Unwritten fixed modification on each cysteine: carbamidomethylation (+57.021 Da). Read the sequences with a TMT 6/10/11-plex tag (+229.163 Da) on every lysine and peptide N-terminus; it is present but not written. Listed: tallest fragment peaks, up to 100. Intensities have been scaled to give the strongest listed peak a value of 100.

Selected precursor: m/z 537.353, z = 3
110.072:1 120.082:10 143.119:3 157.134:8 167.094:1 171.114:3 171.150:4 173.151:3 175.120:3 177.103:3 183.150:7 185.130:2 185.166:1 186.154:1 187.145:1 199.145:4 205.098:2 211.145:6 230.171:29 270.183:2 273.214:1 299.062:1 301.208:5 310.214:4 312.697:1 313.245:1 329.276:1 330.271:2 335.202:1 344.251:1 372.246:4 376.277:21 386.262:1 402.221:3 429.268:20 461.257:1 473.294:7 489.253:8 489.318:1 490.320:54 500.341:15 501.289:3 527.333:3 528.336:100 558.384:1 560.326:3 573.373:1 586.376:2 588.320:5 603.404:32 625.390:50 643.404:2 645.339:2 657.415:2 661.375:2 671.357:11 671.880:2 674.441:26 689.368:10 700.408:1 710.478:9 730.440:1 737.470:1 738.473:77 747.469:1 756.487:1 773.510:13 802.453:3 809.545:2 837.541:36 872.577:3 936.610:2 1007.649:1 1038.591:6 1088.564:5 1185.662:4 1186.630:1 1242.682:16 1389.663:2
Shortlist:
#1 AAGVPIVVAINK | 0.99
Modified residues: only the fixed ones
Elemental formula: C69[13C]8H134N16[15N]2O18
Calculated mass: 1609.0333 Da
Share of listed intensity explained: 81%
Order not fixed by the main ion series: none
Interpreted peaks: y1 (376.277), y2 (490.320), y3 (603.404), y4 (674.441), y5 (773.510), y6 (872.577), b1 (301.208), b2 (372.246), b3 (429.268), b4 (528.336), b5 (625.390), b6 (738.473), b7 (837.541), b8 (936.610), b9 (1007.649), y2-NH3 (473.294), y3-NH3 (586.376), y4-NH3 (657.415), y5-NH3 (756.487), a1 (273.214), a2 (344.251), a4 (500.341), a6 (710.478), a7 (809.545), internal-VA-CO (143.119), internal-AI-CO (157.134), internal-VA (171.114), internal-VV-CO (171.150), internal-PI-CO (183.150), internal-AI (185.130), internal-VV (199.145), internal-PI (211.145), internal-VVA (270.183), internal-VPI (310.214), tag ion (230.171)

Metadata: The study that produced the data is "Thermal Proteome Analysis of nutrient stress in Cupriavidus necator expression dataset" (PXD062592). This sample is of Cupriavidus necator H16 origin. Sample conditions: strain: H16; material: cells. Enzyme used for proteolysis: trypsin. Instrument for these spectra: Q Exactive. Where isotope peaks gave a fragment's charge, it was converted to its singly charged m/z.